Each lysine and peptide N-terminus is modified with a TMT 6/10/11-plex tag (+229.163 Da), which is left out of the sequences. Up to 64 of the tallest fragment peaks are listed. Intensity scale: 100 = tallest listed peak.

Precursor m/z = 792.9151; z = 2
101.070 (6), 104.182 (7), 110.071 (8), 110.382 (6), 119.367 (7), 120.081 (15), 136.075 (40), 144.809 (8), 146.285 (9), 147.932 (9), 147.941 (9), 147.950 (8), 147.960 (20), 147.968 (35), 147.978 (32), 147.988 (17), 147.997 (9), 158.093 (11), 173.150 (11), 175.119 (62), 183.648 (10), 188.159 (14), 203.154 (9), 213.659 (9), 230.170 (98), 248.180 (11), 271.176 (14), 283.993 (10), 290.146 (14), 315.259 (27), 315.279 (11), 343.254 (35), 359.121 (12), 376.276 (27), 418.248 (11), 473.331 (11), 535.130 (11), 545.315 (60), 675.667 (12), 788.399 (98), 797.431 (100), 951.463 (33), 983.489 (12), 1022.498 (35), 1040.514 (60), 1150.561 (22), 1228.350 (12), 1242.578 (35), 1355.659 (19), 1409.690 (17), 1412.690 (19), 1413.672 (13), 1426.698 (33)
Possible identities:
1) LSDQDYAQFIR (near certain, 99%)
Molecular formula: C68[13C]4H110N17[15N]O22; Precursor error: +0.6 ppm; Backbone bonds with an ion: 7 of 10; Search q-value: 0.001; Measured neutral mass: 1583.816 Da
What each peak is: 101.070 Imm-Q | 120.081 Imm-F | 136.075 Imm-Y | 158.093 y1-17 | 175.119 y1 | 230.170 cleaved tag | 271.176 y2-17 | 315.259 a1 | 343.254 b1 | 359.121 DQD internal | 418.248 y3-17 | 545.315 b3 | 788.399 b5 | 797.431 y6 | 951.463 b6 | 1022.498 b7 | 1040.514 y8 | 1150.561 b8 | 1242.578 y10

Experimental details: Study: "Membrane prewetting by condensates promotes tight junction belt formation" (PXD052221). The specimen is from Canis lupus familiaris. Experimental condition: strain: MDCK-II. The digesting enzyme was trypsin. Data were collected on Orbitrap Fusion Lumos.